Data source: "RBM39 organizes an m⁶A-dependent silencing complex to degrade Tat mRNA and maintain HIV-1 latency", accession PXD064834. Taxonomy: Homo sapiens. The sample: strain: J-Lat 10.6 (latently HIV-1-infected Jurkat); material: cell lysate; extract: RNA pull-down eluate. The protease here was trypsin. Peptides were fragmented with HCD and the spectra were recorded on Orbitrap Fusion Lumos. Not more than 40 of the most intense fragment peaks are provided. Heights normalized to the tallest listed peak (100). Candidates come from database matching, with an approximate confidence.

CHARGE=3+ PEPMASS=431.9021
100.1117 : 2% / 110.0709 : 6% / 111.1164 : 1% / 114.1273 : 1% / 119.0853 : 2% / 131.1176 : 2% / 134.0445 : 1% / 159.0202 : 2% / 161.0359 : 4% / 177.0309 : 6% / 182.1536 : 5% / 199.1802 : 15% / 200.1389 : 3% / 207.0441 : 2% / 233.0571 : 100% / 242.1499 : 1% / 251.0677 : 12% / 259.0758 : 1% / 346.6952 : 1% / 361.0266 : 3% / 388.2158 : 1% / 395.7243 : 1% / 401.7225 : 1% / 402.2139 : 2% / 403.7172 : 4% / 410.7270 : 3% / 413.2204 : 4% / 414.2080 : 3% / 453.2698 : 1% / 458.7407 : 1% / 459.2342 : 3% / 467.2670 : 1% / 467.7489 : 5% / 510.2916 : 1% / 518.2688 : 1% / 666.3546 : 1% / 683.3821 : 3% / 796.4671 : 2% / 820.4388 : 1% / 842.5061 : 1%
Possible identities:
  IQVRLGEHNID (confidence 0.65)
Neutral mass: 1292.684 Da
Fragment annotation:
mz,ion
110.0709,immonium H
134.0445,y1
242.1499,b2
467.2670,b8++
518.2688,y9-NH3++
796.4671,b7